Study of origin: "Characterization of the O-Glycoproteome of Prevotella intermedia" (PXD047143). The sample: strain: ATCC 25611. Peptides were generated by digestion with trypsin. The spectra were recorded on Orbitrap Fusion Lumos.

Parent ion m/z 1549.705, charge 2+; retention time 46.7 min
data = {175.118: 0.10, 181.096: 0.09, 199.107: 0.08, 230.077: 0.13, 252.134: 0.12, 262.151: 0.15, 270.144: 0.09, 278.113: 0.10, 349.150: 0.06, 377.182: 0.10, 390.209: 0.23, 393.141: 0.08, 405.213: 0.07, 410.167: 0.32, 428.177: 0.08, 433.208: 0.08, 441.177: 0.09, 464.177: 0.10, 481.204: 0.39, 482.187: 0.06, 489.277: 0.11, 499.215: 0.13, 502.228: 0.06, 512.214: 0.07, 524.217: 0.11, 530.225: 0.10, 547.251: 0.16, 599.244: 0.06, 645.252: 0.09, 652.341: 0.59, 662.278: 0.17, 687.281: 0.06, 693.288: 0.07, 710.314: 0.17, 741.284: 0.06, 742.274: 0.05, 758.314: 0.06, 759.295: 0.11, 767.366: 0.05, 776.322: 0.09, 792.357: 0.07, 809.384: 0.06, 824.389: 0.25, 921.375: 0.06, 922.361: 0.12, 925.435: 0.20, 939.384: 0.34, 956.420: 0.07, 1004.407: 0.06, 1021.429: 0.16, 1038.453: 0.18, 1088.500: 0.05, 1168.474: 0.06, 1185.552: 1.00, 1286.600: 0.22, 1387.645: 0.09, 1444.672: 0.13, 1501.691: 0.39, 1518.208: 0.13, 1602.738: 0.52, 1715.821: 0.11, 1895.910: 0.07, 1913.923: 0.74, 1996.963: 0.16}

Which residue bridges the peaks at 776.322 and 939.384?
The separation is 163.062, consistent with tyrosine (Y) at residue mass 163.063.

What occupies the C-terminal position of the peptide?
Arginine, R.

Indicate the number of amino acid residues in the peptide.
Residues: 28.

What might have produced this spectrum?
DNPTAYNYVM[+15.9949]PTITGGTTPYTGDYVQSR
Confidence: 99%

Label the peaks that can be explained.
175.118 y1, 181.096 PT-H2O internal, 199.107 PT internal, 230.077 b2, 252.134 PTA-H2O internal, 262.151 y2, 270.144 PTA internal, 278.113 YN internal, 349.150 AYN internal, 377.182 NYV internal, 390.209 y3, 410.167 b4-H2O, 428.177 b4, 433.208 PTAY internal, 441.177 YNY internal, 481.204 b5-H2O, 482.187 b5-NH3, 489.277 y4, 499.215 b5, 512.214 AYNY internal, 524.217 NYVM[+15.9949] internal, 547.251 PTAYN internal, 645.252 b6-NH3, 652.341 y5, 662.278 b6, 710.314 PTAYNY internal, 758.314 b7-H2O, 759.295 b7-NH3, 767.366 y6, 776.322 b7, 824.389 y7, 921.375 b8-H2O, 922.361 b8-NH3, 925.435 y8, 939.384 b8, 1021.429 b9-NH3, 1038.453 b9, 1088.500 y9, 1185.552 y10, 1286.600 y11, 1387.645 y12, 1444.672 y13, 1501.691 y14, 1602.738 y15, 1715.821 y16, 1895.910 y18-H2O, 1913.923 y18, 1996.963 y19-CH4SO